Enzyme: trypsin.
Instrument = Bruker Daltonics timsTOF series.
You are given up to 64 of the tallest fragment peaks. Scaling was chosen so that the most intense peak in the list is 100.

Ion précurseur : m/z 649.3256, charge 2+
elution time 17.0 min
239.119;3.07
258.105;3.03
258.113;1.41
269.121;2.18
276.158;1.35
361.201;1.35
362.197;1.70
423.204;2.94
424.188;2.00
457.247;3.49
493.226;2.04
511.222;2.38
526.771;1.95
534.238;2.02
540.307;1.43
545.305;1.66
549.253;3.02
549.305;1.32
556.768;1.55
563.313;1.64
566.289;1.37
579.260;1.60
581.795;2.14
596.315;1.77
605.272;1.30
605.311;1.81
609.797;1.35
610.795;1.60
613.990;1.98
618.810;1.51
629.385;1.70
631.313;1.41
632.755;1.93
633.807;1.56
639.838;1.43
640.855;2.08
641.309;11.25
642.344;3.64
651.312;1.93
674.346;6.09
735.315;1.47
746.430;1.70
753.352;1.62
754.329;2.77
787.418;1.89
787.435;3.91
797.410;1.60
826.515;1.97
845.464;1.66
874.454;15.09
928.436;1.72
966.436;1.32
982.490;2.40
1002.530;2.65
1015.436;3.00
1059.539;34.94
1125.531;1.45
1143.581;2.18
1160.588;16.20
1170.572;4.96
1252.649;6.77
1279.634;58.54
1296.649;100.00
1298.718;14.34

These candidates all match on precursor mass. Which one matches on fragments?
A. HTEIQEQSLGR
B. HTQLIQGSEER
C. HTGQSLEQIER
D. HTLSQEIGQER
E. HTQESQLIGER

C = HTGQSLEQIER. How many b and y ions match? 2 for A, 3 for B, 10 for C, 2 for D and 2 for E.

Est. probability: 99%
Assignments:
* 545.305 = y4
* 674.346 = y5 +E
* 787.435 = y6 +L
* 874.454 = y7 +S
* 1002.530 = y8 +Q
* 1059.539 = y9 +G
* 1160.588 = y10 +T
* 424.188 = b4
* 511.222 = b5 +S
* 753.352 = b7 +LE
* 1143.581 = y10-NH3